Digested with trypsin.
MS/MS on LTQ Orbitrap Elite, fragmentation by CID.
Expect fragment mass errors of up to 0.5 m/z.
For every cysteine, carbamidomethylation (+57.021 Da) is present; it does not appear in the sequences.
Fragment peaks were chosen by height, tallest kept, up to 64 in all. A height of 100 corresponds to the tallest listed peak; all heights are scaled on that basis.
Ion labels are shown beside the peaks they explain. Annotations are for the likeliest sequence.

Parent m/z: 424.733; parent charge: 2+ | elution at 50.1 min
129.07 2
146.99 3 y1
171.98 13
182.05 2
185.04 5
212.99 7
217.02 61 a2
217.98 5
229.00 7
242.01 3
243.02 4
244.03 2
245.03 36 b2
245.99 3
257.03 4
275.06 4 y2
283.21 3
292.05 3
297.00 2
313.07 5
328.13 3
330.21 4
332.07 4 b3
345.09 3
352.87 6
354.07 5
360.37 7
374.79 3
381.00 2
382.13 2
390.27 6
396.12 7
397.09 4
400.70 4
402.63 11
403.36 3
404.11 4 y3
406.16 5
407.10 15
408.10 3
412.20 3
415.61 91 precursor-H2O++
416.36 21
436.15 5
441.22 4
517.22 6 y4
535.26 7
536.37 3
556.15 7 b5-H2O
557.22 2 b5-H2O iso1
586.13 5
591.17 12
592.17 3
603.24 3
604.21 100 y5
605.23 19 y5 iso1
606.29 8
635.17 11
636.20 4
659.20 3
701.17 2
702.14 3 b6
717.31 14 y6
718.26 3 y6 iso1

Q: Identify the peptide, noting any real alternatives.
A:
* MLSLEQK (confidence 0.99)

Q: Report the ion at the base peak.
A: The signal at m/z 604.21 corresponds to y5, namely the last 5 residues (SLEQK), charge 1+.

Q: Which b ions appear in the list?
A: b2, b3 and b6.

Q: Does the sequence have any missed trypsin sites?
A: It has none.